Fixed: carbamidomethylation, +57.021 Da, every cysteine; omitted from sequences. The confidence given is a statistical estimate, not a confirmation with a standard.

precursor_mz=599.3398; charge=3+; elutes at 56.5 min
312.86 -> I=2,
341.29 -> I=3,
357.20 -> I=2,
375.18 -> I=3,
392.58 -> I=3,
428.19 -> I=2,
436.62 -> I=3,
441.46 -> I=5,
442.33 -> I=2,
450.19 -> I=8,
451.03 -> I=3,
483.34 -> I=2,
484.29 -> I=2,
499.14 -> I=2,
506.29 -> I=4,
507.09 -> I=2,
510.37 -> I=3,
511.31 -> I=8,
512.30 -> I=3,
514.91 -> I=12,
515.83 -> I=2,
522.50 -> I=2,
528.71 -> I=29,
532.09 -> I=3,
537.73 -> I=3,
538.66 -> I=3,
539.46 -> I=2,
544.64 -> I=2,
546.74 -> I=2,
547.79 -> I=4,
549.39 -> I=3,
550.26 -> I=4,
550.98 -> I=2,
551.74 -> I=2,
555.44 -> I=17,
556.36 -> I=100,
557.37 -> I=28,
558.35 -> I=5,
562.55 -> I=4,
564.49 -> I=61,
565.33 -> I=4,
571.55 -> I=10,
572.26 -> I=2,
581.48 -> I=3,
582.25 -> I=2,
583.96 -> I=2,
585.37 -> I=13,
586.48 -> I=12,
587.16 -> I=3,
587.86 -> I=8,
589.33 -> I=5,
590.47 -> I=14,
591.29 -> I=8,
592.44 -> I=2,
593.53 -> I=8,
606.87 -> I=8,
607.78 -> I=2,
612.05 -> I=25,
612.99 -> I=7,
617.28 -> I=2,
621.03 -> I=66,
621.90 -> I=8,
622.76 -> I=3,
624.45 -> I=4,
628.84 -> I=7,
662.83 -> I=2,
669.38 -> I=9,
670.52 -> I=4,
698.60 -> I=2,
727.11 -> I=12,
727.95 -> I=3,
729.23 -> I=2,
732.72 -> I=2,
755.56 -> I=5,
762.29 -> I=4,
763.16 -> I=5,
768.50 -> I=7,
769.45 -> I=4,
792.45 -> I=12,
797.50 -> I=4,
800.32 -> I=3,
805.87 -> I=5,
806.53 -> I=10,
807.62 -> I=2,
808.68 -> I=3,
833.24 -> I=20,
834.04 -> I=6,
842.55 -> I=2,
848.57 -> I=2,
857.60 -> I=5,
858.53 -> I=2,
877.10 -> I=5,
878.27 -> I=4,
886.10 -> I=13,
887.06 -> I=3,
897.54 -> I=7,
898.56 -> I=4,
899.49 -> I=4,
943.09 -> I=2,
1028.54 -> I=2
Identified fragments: 556.36: y6; 768.50: y8 +VL; 897.54: y9 +E; 727.11: y15(2+); 800.32: b9; 450.19: b10(2+) +V; 514.91: b11(2+) +E; 564.49: b12(2+) +V; 621.03: b13(2+) +L; 833.24: b18(2+); 555.44: b12-H2O(2+) or b7-H2O; 669.38: y7 or b14(2+); 557.37: y6 M+1; 769.45: y8 M+1; 898.56: y9 M+1
Best hit: ANSAGATRAVEVLPKAGAL
Probability: 99%
Also possible: n/a
Monoisotopic mass: 1794.9952 Da
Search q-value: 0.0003
Protein: Gelsolin (GSN, P06396)
Location: 570-588
Observed mass: 1794.998 Da
Termini: one end was not made by the enzyme
Order not fixed by the main ion series: A1-A4, G5-A9, P14-A18

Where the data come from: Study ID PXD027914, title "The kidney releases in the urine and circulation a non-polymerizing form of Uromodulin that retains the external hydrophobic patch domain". The sample was sourced from Homo sapiens. The protease used was chymotrypsin. Fragmentation method: CID. Fragment masses are of low resolution, good to about 0.5 m/z.